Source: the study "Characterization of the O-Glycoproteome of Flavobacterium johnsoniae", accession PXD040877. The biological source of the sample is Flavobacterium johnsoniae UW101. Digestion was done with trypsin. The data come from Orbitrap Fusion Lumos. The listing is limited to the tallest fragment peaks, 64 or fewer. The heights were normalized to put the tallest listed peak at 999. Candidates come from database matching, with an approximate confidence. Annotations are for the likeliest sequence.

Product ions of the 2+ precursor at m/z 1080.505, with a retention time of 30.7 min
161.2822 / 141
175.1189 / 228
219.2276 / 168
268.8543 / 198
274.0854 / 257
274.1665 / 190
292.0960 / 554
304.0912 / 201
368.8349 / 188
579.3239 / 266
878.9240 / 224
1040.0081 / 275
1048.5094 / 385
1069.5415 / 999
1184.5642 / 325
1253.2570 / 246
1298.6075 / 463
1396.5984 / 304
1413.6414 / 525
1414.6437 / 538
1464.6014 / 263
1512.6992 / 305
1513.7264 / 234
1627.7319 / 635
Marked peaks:
  175.1189 y1
  579.3239 y5
  1069.5415 y10
  1184.5642 y11
  1298.6075 y12
  1413.6414 y13
  1512.6992 y14
  1627.7319 y15
  292.0960 b3
  1396.5984 y13-NH3
  274.0854 b3-H2O
  1048.5094 parent-CH4SO²⁺
  1414.6437 y13 iso1
Peptide: GM[Oxidation]SLKDVDNDGNTAFVYAAR (strong, 90%)
Calculated monoisotopic mass: 2158.9953 Da | Explained intensity: 71% | Bond coverage: 9 of 19 | Protein's organism: Flavobacterium johnsoniae | Precursor neutral mass: 2158.995 Da